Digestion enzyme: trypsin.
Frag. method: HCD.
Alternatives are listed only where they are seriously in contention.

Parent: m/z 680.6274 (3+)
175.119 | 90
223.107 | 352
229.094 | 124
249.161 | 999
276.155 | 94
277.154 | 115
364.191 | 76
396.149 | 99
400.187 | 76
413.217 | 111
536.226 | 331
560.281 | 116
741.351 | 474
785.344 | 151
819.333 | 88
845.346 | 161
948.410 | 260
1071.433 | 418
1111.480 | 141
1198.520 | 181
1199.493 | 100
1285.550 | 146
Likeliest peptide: YISYNNSSYYNEEHEK
Confidence in the match: 0.99
Modified residues: none | Calculated mass: 2038.8545 Da | Matched intensity: 51% | Bond coverage: 9 of 15 | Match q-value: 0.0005 | Precursor neutral mass: 2038.860 Da
Annotation:
int. NN: 229.094
a2: 249.161
y2: 276.155
b2: 277.154
b3: 364.191
y3: 413.217
y6: 785.344
y7: 948.410
y8: 1111.480
y9: 1198.520
y10: 1285.550